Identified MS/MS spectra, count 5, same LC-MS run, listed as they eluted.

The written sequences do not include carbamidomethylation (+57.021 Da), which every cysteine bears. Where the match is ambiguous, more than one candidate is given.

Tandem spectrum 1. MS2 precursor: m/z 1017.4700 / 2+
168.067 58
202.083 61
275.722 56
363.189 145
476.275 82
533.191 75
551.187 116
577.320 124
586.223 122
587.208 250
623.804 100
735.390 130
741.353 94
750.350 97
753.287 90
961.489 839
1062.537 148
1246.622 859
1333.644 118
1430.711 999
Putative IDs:
1. SNSGGGGSPSPSTPESATLSEK (90%)
Share of listed intensity explained: 85%
Precursor neutral mass: 2032.925 Da
Assigned peaks: b2 202.083, y3 363.189, y4 476.275, y5 577.320, b8-H2O 586.223, b8-NH3 587.208, y7 735.390, y9 961.489, y10 1062.537, y12 1246.622, y13 1333.644, y14 1430.711

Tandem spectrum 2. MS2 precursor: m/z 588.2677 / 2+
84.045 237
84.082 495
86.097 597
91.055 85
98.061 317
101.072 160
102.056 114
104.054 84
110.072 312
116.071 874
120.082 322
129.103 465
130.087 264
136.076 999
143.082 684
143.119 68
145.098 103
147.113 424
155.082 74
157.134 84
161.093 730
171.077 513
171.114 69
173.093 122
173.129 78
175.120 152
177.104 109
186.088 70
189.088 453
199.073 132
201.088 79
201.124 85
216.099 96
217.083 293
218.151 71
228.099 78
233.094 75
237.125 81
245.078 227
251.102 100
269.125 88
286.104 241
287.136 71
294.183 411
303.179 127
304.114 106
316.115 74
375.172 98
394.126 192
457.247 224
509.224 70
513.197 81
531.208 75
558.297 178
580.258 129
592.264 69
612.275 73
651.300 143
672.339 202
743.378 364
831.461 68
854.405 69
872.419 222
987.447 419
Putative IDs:
1. STDEANTYFK (99%)
Share of listed intensity explained: 61%
Precursor neutral mass: 1174.521 Da
Assigned peaks: Imm-E-H2O 84.045, Imm-K-NH3 84.082, Imm-E 102.056, Imm-F 120.082, y1-H2O 129.103, y1-NH3 130.087, Imm-Y 136.076, y1 147.113, a2 161.093, b2-H2O 171.077, EA-CO internal 173.093, AN internal 186.088, b2 189.088, TD-H2O internal 199.073, EA internal 201.088, NT internal 216.099, TD internal 217.083, DE internal 245.078, ANT-H2O internal 269.125, b3-H2O 286.104, ANT internal 287.136, y2 294.183, b3 304.114, DEA internal 316.115, y3 457.247, y4 558.297, y5 672.339, y6 743.378, y7-H2O 854.405, y7 872.419, y8 987.447

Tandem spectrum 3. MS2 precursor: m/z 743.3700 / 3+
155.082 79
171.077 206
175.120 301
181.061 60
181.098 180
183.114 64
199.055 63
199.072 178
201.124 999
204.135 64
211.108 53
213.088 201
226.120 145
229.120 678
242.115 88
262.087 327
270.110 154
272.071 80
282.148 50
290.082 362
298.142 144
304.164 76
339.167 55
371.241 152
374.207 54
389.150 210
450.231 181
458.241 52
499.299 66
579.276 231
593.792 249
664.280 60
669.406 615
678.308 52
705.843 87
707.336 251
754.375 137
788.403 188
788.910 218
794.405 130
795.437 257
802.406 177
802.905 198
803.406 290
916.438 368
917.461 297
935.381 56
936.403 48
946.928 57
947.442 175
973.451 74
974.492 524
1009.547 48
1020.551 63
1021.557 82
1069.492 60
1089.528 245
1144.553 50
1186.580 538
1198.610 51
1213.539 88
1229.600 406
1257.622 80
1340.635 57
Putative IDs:
1. [Carbamyl]-GKVCVREVAPDGPLQESSTR (90%)
Share of listed intensity explained: 30%
Precursor neutral mass: 2227.088 Da
Assigned peaks: y1 175.120, PDG internal 270.110, y4 450.231, y5 579.276, y11(2+) 593.792, y6 707.336, y7-H2O 802.406, y7-NH3 803.406, y8 917.461, y9 974.492, y10 1089.528, y11 1186.580, y12 1257.622

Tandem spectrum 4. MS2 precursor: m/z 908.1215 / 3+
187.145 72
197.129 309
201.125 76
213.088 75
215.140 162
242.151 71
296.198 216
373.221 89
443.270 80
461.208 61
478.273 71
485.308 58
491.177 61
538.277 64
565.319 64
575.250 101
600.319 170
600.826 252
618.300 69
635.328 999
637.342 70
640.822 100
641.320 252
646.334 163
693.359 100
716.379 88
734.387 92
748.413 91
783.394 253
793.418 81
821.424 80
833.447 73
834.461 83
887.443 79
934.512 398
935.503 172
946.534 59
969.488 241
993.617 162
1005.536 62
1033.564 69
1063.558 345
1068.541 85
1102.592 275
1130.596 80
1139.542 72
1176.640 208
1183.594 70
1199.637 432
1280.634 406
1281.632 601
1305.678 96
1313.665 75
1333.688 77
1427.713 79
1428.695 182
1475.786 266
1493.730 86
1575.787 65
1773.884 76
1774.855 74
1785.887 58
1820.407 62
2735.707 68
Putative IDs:
1. DDYPVVFLPAYENPPAWIPPHER (90%)
Share of listed intensity explained: 41%
Precursor neutral mass: 2721.343 Da
Assigned peaks: PVV internal 296.198, PVVF internal 443.270, PAYE internal 461.208, b4 491.177, y4 538.277, PPAWI internal 565.319, PAYEN internal 575.250, y10(2+) 600.319, y5-NH3 618.300, y5 635.328, y6 748.413, y15(2+) 887.443, y8 1005.536, y9 1102.592, y10 1199.637, b11 1280.634, b11 13C 1281.632, y11 1313.665, y15 1773.884

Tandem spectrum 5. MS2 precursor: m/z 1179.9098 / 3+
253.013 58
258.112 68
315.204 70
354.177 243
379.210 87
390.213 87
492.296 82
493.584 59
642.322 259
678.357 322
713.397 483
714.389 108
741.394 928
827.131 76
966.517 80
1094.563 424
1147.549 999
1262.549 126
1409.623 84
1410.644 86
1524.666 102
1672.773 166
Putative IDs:
1. RDIEQVPQQPTYVQALFDFDPQEDGELGFR (90%)
Share of listed intensity explained: 83%
Precursor neutral mass: 3536.708 Da
Assigned peaks: EQ internal 258.112, PQQ internal 354.177, y3 379.210, y4 492.296, b5 642.322, y6 678.357, a6 713.397, b6 741.394, b8 966.517, b9 1094.563, y10 1147.549, y12 1409.623, y13 1524.666

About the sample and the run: This one is from Homo sapiens. Dissociation method: HCD.